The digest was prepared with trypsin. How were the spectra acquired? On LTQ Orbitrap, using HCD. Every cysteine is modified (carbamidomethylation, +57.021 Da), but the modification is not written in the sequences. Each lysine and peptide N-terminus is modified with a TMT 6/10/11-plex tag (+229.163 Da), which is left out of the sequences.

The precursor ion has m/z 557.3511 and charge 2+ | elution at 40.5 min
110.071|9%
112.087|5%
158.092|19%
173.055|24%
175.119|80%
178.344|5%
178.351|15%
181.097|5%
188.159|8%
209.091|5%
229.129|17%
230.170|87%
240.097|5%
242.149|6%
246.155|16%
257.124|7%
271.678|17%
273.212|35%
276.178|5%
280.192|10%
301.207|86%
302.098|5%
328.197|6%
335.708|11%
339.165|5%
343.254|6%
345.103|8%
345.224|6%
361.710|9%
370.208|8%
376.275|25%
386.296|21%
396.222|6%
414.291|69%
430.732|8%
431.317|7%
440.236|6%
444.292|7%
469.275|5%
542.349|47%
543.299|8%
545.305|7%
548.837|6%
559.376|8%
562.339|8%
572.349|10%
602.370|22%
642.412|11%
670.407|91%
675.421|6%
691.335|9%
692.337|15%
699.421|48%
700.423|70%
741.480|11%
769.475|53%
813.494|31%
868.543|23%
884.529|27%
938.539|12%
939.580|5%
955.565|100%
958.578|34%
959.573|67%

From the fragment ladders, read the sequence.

With a charge of 2+, the precursor at m/z 557.3511 amounts to 1112.688 Da as a neutral molecule.

y series from the C-terminal end, starting value H2O + H+ (19.018):
y1 175.119: +156.101 = R
y2 246.155: +71.036 = A
y3 345.224: +99.069 = V
y4 444.292: +99.068 = V
y5 572.349: +128.057 = Q
y7 813.494: +241.145 = a gap (could be L/I + Q, in either order)
Delta (MH+ - last y): 300.20 = A with the terminal +229.16

b series, N-terminal residue first, counted from a proton (1.007):
b1 301.207: +300.200 = A with the terminal +229.16
b2 414.291: +113.084 = L/I
b3 542.349: +128.058 = Q
b4 670.407: +128.058 = Q
b5 769.475: +99.068 = V
b6 868.543: +99.068 = V
b7 939.580: +71.037 = A
The gap from the last b ion to the whole peptide (MH+, less water) is 156.10, which corresponds to R

We match the spectrum to ALQQVVAR, calculated mass 1112.687 Da. The steps do not tell L from I, so the letters chosen there are not shown by the ladders.

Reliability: very strong, 99%
Peak labels:
- b4, 670.407
- intact tag, 230.170
- b1, 301.207
- y1, 175.119
- b2, 414.291
- b5, 769.475
- b3, 542.349
- a1, 273.212
- y7, 813.494
- b6, 868.543
- a2, 386.296
- y1-NH3, 158.092
- y2-NH3, 229.129
- y2, 246.155
- a4, 642.412
- a5, 741.480
- y5, 572.349
- int LQQ, 370.208
- y4, 444.292
- int QQ, 257.124
- y3-NH3, 328.197
- int LQ, 242.149
- precursor-NH3++, 548.837
- y3, 345.224
- b7, 939.580
- int LQQV, 469.275
- Imm-R-NH3, 112.087